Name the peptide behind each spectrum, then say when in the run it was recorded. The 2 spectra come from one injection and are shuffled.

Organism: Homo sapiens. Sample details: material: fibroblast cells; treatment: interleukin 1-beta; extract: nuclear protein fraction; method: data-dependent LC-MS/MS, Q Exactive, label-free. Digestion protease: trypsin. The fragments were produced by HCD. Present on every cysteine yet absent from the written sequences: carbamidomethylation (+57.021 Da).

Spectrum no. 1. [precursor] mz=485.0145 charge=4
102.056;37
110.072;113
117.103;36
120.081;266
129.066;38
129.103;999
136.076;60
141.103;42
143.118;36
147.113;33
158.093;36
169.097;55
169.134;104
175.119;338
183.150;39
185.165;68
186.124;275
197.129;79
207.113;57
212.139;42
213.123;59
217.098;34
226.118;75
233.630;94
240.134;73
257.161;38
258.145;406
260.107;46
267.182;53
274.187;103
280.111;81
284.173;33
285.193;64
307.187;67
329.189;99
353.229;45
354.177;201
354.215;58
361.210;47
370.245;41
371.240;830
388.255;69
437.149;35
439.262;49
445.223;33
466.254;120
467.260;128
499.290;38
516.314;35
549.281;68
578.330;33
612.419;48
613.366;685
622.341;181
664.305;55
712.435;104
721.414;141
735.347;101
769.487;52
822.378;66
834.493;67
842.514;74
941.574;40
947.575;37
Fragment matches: 175.12 y1 +R, 274.19 y2 +V, 371.24 y3 +P, 612.42 y5 +KI, 842.51 y7 +TE, 941.57 y8 +V, 186.12 b2 +GK, 285.19 b3 +V, 445.22 b4 +C, 158.09 y1-NH3, 257.16 y2-NH3, 353.23 y3-H2O, 354.22 y3-NH3, 169.10 b2-NH3, 267.18 b3-H2O, 437.15 int(CFE), 102.06 immonium E, 120.08 immonium F
Proposed sequence: GKVCFEM[Oxidation]KVTEKIPVR
Confidence in the match: 99%
Runners-up: -
tR = 35.0 min

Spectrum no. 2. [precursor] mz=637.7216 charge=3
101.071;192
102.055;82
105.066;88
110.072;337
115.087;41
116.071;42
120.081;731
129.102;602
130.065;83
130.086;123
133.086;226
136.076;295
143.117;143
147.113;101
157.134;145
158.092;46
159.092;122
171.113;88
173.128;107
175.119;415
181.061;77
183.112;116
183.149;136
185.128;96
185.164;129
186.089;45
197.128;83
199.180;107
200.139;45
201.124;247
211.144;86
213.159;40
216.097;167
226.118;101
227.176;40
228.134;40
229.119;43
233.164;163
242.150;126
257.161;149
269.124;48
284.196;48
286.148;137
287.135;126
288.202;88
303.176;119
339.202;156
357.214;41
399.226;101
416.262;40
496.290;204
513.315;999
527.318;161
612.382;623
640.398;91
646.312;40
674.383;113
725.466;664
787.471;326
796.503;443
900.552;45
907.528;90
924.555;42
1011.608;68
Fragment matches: 175.12 y1 +R, 303.18 y2 +Q, 416.26 y3 +L, 513.32 y4 +P, 257.16 y4 2+, 612.38 y5 +V, 725.47 y6 +I, 796.50 y7 +A, 924.56 y8 +Q, 674.38 b6, 787.47 b7 +L, 900.55 b8 +L, 158.09 y1-NH3, 286.15 y2-NH3, 496.29 y4-NH3, 907.53 y8-NH3, 233.16 a2, 143.12 int(LG-CO), 157.13 int(AI-CO), 171.11 int(LG), 173.13 int(LS-CO), 183.11 int(LS-H2O), 183.15 int(PL-CO), 185.13 int(AI), 185.16 int(IV-CO), 197.13 int(VP), 199.18 int(LL-CO), 201.12 int(LS), 211.14 int(PL), 213.16 int(IV), 216.10 int(SQ), 227.18 int(LL), 229.12 int(DL), 242.15 int(LQ), 269.12 int(SQA-H2O), 284.20 int(LGL), 287.14 int(SQA), 339.20 int(PLQ), 357.21 int(LKD), 399.23 int(DLGL), 101.07 immonium Q, 120.08 immonium F
Proposed sequence: FLKDLGLLSQAIVPLQR
Confidence in the match: 99%
Runners-up: -
tR = 206.0 min